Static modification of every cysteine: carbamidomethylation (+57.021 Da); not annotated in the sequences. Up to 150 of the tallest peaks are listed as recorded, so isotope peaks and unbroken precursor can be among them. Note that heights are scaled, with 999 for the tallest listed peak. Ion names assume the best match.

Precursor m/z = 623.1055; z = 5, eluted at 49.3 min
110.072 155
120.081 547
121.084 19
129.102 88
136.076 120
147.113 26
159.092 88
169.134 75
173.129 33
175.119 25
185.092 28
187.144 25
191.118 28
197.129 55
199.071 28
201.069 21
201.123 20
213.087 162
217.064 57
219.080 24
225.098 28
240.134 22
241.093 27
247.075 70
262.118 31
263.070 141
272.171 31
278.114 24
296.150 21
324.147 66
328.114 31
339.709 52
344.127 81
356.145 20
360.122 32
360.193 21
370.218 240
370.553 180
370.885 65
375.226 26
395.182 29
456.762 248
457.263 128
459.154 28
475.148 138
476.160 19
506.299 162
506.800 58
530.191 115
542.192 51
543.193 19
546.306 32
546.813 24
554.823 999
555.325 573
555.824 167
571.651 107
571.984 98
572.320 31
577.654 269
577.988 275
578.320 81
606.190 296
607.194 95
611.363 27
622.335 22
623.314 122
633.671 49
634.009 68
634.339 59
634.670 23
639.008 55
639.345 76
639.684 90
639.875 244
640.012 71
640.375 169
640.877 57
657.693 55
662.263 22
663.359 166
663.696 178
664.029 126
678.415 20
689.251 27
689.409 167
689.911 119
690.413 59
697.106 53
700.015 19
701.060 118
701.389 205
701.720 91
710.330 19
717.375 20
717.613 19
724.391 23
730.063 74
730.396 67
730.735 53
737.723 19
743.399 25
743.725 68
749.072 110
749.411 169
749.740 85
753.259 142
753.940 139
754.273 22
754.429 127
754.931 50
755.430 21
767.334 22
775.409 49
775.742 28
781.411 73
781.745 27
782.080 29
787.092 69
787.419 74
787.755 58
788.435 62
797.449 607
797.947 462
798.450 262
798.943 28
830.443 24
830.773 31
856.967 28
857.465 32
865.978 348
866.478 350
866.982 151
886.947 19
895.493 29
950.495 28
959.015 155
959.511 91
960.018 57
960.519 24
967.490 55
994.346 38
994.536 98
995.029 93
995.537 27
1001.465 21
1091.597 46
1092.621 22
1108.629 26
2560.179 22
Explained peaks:
imm(H) 110.072
imm(F) 120.081
imm(F) isotope 121.084
imm(Y) 136.076
imm(W) 159.092
int(PV-CO) 169.134
int(SI-CO) 173.129
y1 175.119
int(DP-CO) 185.092
int(PV) 197.129
b2-CH4SO 199.071
int(SI) 201.123
int(DP) 213.087
int(DM-CO) 219.080
int(HS) 225.098
int(DM) 247.075
int(FN) 262.118
b2 263.070
y2 272.171
int(WH-CO) 296.150
int(WH) 324.147
int(DPD) 328.114
y5++ 339.709
int(PDM) 344.127
b3 360.122
int(PVY) 360.193
y9+++ 370.218
y9+++ isotope 370.553
y9+++ 2nd isotope 370.885
y6++ 375.226
int(AWH) 395.182
y7++ 456.762
y7++ isotope 457.263
int(DPDM) 459.154
b4 475.148
y8++ 506.299
y8++ isotope 506.800
b5-CH4SO 542.192
b5-CH4SO isotope 543.193
y9-NH3++ 546.306
y9++ 554.823
y9++ isotope 555.325
y9++ 2nd isotope 555.824
y15+++ 577.654
y15+++ isotope 577.988
y15+++ 2nd isotope 578.320
b5 606.190
b5 isotope 607.194
y10++ 611.363
y11++ 639.875
y11++ isotope 640.375
y11++ 2nd isotope 640.877
int(PDMFNG) 662.263
y17+++ 663.359
y17+++ isotope 663.696
y17+++ 2nd isotope 664.029
y5 678.415
y12++ 689.409
y12++ isotope 689.911
y12++ 2nd isotope 690.413
y18+++ 701.060
y18+++ isotope 701.389
y18+++ 2nd isotope 701.720
y19+++ 730.063
y19+++ isotope 730.396
y19+++ 2nd isotope 730.735
y20+++ 749.072
y20+++ isotope 749.411
y20+++ 2nd isotope 749.740
b6 753.259
y21+++ 787.092
y21+++ isotope 787.419
y21+++ 2nd isotope 787.755
y14-H2O++ 788.435
y14++ 797.449
y14++ isotope 797.947
y14++ 2nd isotope 798.450
y15-H2O++ 856.967
y15-NH3++ 857.465
y15++ 865.978
y15++ isotope 866.478
y15++ 2nd isotope 866.982
y7-NH3 895.493
y16++ 959.015
y16++ isotope 959.511
y16++ 2nd isotope 960.018
y16++ 3rd isotope 960.519
y17++ 994.536
y17++ isotope 995.029
y17++ 2nd isotope 995.537
y9 1108.629
Peptide call: M(+15.99)DPDMFNGSIAWHSEVGLPVYAHIRPR (tentative) / MDPDM(+15.99)FNGSIAWHSEVGLPVYAHIRPR (tentative)
Too few site-determining ions to place the modification firmly.
Protein match: DDB1- and CUL4-associated factor 12-like protein 2 (DCAF12L2, Q5VW00); Protein's organism: Homo sapiens; Observed mass: 3110.491 Da

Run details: Taxonomy: Homo sapiens. Proteolysis was carried out with trypsin. Fragmentation was done with HCD.